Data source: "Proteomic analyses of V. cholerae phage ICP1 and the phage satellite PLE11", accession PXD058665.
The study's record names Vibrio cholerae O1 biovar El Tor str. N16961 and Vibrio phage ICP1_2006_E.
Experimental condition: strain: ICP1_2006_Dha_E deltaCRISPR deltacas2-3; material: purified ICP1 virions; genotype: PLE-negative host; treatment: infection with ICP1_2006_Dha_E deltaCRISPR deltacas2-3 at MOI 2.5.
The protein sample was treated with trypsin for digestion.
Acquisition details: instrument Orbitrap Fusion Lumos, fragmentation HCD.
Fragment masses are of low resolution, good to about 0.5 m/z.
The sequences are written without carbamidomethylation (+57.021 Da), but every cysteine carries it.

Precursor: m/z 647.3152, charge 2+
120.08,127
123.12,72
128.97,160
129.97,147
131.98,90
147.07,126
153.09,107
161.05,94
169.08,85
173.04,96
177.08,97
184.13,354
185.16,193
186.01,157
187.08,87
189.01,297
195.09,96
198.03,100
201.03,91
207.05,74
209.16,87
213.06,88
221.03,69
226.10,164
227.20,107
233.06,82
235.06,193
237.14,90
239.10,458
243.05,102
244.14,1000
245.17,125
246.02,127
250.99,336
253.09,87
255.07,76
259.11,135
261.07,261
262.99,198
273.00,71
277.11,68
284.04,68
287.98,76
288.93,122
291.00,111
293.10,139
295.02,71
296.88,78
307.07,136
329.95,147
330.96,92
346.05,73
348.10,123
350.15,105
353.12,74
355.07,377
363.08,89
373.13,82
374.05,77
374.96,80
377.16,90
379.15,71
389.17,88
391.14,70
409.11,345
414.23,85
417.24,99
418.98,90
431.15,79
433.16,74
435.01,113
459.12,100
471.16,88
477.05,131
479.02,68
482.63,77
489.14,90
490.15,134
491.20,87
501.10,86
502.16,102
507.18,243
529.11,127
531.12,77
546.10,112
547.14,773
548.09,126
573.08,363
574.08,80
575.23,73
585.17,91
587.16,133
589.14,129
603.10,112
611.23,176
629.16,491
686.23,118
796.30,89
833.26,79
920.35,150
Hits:
1) MGGQSFIAEQ[+0.9840]PK (confidence 0.99)
Molecular formula: C56H88N14O19S
Error: +6.8 ppm
Matched intensity: 25%
Residues the ladder does not order: M1-G2
Fragment annotation: {"120.08": "Imm-F", "128.97": "y1-H2O", "147.07": "y1", "161.05": "a2", "189.01": "b2", "226.10": "y2-H2O", "244.14": "y2", "246.02": "b3", "346.05": "a4", "355.07": "y3-H2O", "373.13": "y3", "433.16": "a5", "502.16": "y4", "573.08": "y5", "574.08": "y5 M+1", "686.23": "y6", "833.26": "y7", "920.35": "y8"}